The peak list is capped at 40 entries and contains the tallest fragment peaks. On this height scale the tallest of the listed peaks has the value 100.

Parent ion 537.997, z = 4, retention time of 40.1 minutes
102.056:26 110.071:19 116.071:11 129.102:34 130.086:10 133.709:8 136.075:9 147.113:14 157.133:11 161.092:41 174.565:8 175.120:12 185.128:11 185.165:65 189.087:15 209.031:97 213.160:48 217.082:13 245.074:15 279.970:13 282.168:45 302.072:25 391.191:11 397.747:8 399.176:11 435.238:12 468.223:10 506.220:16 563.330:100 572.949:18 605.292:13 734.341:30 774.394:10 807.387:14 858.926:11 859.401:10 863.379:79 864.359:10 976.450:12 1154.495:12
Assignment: TSDEPPRESDDIEDPRYK - highly likely
PTMs: none; Theoretical neutral mass: 2147.9607 Da; Measured neutral mass: 2147.959 Da
Annotated peaks: [(102.056, "imm E"), (129.102, "y1-H2O"), (130.086, "y1-NH3"), (136.075, "imm Y"), (147.113, "y1"), (161.092, "a2"), (189.087, "b2"), (282.168, "y4++"), (563.330, "y4"), (572.949, "y14+++"), (807.387, "y6"), (858.926, "y14++")]

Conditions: Species: Arabidopsis thaliana. Sample conditions: strain: Columbia-0; genotype: wild type. The digest was prepared with trypsin. Precursors were fragmented using HCD; instrument: Q Exactive HF.